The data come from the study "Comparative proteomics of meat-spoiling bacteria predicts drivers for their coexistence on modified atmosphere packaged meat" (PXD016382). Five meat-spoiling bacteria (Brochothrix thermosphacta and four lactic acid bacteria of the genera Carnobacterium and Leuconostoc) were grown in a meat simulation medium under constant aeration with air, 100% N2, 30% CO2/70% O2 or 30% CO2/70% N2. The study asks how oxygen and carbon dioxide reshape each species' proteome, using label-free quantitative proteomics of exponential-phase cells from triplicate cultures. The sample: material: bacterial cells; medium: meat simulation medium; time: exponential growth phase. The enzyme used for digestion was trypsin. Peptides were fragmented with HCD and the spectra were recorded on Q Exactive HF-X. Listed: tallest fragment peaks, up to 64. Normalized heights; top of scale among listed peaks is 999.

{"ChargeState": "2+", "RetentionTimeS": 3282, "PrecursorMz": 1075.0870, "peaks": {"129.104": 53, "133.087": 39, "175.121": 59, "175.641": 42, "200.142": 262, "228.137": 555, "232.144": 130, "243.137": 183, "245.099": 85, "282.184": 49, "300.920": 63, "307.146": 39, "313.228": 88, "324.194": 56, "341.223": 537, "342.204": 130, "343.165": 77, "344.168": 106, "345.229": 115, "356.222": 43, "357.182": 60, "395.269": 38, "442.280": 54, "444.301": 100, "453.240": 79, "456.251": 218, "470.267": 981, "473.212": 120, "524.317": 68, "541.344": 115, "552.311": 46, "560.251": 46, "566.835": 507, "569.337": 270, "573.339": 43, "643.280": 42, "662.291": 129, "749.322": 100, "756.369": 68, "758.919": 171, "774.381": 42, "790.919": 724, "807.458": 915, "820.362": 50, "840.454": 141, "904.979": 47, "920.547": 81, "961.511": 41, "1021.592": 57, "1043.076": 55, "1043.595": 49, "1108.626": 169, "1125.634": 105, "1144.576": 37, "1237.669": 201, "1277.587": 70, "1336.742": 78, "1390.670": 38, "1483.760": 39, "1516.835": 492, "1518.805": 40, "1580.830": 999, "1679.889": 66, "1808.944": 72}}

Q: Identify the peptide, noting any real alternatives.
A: NLIEVPM(ox)VESTIPHEVIGR - 99%

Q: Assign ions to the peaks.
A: 175.121 [y1], 232.144 [y2], 345.229 [y3], 444.301 [y4], 573.339 [y5], 807.458 [y7], 920.547 [y8], 1021.592 [y9], 1108.626 [y10], 1237.669 [y11], 1336.742 [y12], 1580.830 [y14], 790.919 [y14 2+], 1679.889 [y15], 840.454 [y15 2+], 1808.944 [y16], 904.979 [y16 2+], 961.511 [y17 2+], 228.137 [b2], 341.223 [b3], 470.267 [b4], 569.337 [b5], 1516.835 [y14-CH4SO], 758.919 [y14-CH4SO 2+], 324.194 [b3-NH3], 453.240 [b4-NH3], 552.311 [b5-NH3], 200.142 [a2], 313.228 [a3], 541.344 [a5], 243.137 [internal IE], 245.099 [internal PM(ox)], 342.204 [internal IEV], 344.168 [internal VPM(ox)], 356.222 [internal LIE], 473.212 [internal EVPM(ox)]

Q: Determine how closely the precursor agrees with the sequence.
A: A theoretical m/z of 1075.0697 puts the error at +16.1 ppm.

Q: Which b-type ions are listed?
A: b2, b3, b4 and b5.